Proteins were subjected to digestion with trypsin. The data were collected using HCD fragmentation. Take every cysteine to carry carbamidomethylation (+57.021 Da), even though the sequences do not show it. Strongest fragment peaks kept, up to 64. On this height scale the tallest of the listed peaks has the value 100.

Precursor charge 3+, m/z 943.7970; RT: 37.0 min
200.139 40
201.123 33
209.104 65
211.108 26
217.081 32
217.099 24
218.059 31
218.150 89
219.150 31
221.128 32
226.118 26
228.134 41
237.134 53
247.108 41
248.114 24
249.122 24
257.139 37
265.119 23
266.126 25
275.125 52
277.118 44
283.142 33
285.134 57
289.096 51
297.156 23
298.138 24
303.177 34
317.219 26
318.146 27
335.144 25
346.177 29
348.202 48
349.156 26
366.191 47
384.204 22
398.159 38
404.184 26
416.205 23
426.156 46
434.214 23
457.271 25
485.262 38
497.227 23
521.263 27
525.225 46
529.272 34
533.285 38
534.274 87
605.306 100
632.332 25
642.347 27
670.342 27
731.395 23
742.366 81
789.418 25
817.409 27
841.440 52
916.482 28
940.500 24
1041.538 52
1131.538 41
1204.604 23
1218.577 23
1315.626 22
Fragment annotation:
y6+	605.306
y2+	218.150
y5+	534.274
y7+	742.366
y10+	1041.538
y8+	841.440
AGC internal	289.096
PIH internal	348.202
HAGC internal	426.156
y2-H2O+	200.139
b5+	533.285
PIHH internal	485.262
b10-NH3++	529.272
y2-NH3+	201.123
b3+	283.142
b8+	916.482
b6+	670.342
b7+	817.409
HHFV internal	521.263
a6+	642.347
y3+	317.219
PIHHF internal	632.332
HAG internal	266.126
a7+	789.418
y9+	940.500
PIHHFV internal	731.395
y11+	1204.604
HFV internal	384.204
y12-H2O+	1315.626
Possible sequences:
1. GQPIHHFVGTSTFSEYTVVHAGCVAK 99%
Modified residues: only the fixed ones; Chemical formula: C127H189N35O37S; Theoretical neutral mass: 2828.3704 Da; Precursor mass error: -0.4 ppm; Backbone bonds with an ion: 14 of 25; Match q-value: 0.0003; Observed mass: 2828.369 Da; Order not fixed by the main ion series: G1-P3, I4-H5, G9-E15, G22-C23, A25-K26